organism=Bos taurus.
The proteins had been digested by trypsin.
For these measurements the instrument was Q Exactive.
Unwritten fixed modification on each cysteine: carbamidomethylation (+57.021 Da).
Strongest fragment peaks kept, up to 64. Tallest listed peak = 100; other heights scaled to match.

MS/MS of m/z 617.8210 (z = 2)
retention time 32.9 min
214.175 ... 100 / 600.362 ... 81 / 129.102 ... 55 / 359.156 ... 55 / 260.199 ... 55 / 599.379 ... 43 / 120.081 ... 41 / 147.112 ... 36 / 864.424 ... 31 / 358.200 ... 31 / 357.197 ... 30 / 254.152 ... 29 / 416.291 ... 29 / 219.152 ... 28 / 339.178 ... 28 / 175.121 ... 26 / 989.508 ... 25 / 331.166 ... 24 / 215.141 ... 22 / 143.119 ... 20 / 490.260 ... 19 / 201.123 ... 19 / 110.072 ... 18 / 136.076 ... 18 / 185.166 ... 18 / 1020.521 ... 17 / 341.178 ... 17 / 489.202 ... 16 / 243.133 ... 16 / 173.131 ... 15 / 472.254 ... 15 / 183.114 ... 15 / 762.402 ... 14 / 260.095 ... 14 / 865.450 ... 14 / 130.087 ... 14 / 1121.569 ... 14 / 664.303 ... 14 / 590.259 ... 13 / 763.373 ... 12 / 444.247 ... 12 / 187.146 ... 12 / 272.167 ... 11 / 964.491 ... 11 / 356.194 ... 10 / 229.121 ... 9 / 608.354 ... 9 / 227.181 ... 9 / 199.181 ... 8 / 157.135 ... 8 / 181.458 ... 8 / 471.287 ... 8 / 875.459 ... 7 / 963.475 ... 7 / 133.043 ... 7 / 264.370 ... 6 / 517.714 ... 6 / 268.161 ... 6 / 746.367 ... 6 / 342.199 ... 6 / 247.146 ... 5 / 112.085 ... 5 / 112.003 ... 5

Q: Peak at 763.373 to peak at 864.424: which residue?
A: The gap is 101.051, which matches threonine (T), residue mass 101.048.

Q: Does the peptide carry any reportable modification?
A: No, there is none to report.

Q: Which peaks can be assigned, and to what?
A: 147.112 (y1), 260.199 (y2), 664.303 (y5), 763.373 (y6), 864.424 (y7), 963.475 (y8), 1121.569 (y10), 201.123 (b2), 272.167 (b3), 129.102 (y1-H2O), 130.087 (y1-NH3), 183.114 (b2-H2O), 254.152 (b3-H2O), 173.131 (a2), 133.043 (Imm-C(cam))

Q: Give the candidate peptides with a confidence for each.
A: {"LSAVTVCDELK": "99%"}

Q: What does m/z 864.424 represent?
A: m/z 864.424 is assigned as y7, that is, the last 7 residues (TVCDELK), charge 1+.